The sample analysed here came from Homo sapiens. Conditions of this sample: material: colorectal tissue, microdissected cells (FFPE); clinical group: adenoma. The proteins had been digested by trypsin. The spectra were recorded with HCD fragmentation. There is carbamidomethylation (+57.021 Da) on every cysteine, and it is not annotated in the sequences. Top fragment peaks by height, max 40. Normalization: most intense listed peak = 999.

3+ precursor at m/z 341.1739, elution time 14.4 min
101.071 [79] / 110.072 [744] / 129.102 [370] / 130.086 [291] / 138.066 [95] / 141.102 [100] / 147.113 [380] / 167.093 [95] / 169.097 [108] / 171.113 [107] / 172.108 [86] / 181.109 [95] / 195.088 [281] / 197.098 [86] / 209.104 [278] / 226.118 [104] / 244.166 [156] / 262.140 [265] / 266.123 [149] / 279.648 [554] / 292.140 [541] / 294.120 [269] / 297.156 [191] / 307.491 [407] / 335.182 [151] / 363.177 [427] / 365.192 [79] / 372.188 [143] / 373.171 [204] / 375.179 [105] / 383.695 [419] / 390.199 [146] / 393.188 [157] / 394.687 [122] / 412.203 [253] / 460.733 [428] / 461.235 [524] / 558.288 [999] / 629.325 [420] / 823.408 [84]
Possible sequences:
1) TPGHAPAQDK (99%)
Modifications: none
Calculated mass: 1020.4989 Da
Matched intensity: 91%
Protein: Breast carcinoma-amplified sequence 1 (BCAS1, O75363)
Position in protein: 153-162
Observed mass: 1020.500 Da
Residues the ladder does not order: none
What each peak is: y1 = 147.11 | y2 = 262.14 | y3 = 390.20 | y4 = 461.24 | y5 = 558.29 | y5(2+) = 279.65 | y6 = 629.33 | y7(2+) = 383.70 | y8 = 823.41 | y8(2+) = 412.20 | y9(2+) = 460.73 | y9(3+) = 307.49 | b4 = 393.19 | b4(2+) = 197.10 | y1-18 = 129.10 | y1-17 = 130.09 | y3-18 = 372.19 | y3-17 = 373.17 | b4-18 = 375.18 | a2 = 171.11 | a4 = 365.19 | internal AP-28 = 141.10 | internal GH-28 = 167.09 | internal AP = 169.10 | internal HA-28 = 181.11 | internal GH = 195.09 | internal HA = 209.10 | internal GHA = 266.12 | internal PGH = 292.14 | internal PAQ = 297.16 | internal PGHA = 363.18 | imm Q = 101.07 | imm H = 110.07